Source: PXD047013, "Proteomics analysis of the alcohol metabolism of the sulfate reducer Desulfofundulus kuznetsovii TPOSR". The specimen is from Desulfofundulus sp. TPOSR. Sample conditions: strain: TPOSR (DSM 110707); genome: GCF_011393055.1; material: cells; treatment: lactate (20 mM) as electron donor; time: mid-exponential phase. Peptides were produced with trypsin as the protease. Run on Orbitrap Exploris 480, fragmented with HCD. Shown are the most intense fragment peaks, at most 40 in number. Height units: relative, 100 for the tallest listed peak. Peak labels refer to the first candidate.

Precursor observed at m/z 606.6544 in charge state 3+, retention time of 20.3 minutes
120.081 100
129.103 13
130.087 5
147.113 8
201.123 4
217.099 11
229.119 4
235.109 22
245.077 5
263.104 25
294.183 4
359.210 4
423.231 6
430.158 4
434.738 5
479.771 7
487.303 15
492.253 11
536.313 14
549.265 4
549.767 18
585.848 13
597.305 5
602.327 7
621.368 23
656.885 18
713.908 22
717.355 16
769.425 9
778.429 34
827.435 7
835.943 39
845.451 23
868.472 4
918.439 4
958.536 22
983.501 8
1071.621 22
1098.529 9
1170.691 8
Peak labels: 359.210 y3 +SPR | 487.303 y4 +K | 602.327 y5 +D | 717.355 y6 +D | 845.451 y7 +K | 423.231 y7(2+) | 958.536 y8 +I | 479.771 y8(2+) | 1071.621 y9 +I | 536.313 y9(2+) | 1170.691 y10 +V | 585.848 y10(2+) | 621.368 y11(2+) +A | 656.885 y12(2+) +A | 713.908 y13(2+) +N | 778.429 y14(2+) +E | 835.943 y15(2+) +D | 263.104 b2 +FD | 827.435 y7-18 | 769.425 y14-18(2+) | 235.109 a2 | 245.077 DE internal | 430.158 DENA internal | 120.081 F immonium
Hits:
- FDENAAVIIKDDKSPR: 0.99
Monoisotopic mass: 1816.9319 Da
Error: +5.2 ppm
Explained intensity: 80%
Bonds covered: 13 of 15
Neutral mass: 1816.941 Da
Residues whose order the peaks leave open: S14-R16